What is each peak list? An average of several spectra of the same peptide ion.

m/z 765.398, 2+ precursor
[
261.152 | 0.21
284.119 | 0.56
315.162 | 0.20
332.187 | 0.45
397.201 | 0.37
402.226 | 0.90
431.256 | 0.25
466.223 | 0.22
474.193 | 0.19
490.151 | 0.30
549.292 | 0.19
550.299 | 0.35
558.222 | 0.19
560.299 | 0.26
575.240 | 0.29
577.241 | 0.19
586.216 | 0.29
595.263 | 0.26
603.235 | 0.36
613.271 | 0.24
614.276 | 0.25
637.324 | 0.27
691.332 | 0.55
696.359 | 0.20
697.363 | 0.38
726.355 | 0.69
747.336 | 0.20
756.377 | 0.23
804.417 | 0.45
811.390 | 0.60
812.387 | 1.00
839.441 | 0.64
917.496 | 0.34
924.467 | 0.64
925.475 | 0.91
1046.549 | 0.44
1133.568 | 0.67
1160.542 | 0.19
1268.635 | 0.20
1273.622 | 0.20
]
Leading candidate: PGELSELLMEVANK
Confidence: 0.99
Monoisotopic mass: 1528.7807 Da
Share of listed intensity explained: 46%
Order not fixed by the main ion series: P1-E3, N13-K14
Peak identities: {"261.152": "y(2)", "284.119": "b(3)", "315.162": "y(3)-NH3", "332.187": "y(3)", "397.201": "b(4)", "431.256": "y(4)", "466.223": "b(5)-H2O", "560.299": "y(5)", "595.263": "b(6)-H2O", "613.271": "b(6)", "691.332": "y(6)", "726.355": "b(7)", "756.377": "prec-H2O++", "804.417": "y(7)", "839.441": "b(8)", "917.496": "y(8)", "1046.549": "y(9)", "1133.568": "y(10)"}

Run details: This sample is of Zea mays origin. Fragmentation type: CID.